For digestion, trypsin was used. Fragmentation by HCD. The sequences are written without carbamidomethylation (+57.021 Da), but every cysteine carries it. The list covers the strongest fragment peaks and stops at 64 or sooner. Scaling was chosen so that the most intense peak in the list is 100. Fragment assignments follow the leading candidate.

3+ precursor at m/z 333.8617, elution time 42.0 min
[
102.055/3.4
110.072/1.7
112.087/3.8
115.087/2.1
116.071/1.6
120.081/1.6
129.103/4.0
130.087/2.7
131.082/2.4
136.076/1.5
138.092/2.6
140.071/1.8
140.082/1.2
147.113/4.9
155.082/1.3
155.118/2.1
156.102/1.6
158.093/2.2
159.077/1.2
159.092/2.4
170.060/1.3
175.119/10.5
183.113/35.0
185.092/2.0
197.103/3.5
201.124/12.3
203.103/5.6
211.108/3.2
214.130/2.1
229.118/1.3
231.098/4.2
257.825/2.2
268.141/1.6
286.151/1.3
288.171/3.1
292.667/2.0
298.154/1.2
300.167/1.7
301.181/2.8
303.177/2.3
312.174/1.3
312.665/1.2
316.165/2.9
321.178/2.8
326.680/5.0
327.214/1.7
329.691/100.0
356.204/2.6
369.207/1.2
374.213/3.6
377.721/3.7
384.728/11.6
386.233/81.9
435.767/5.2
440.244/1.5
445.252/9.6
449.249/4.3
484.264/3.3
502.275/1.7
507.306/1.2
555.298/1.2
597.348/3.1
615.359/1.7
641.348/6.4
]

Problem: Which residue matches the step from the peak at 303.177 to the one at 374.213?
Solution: The interval measures 71.036 and matches alanine (A), residue mass 71.037.

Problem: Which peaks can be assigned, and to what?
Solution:
102.055	a1
112.087	R-NH3 immonium
158.093	y1-NH3
175.119	y1
201.124	a2
211.108	b2-H2O
214.130	internal GR
229.118	b2
257.825	y7^3
286.151	y2-NH3
292.667	y5-NH3^2
301.181	y5^2
303.177	y2
321.178	y6-NH3^2
327.214	internal LGR
329.691	y6^2
356.204	y3-H2O
374.213	y3
377.721	y7-NH3^2
386.233	y7^2
435.767	y8^2
445.252	y4
641.348	y6-NH3

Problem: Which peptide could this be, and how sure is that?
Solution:
#1 EVLGRAAQR (prob. 0.99)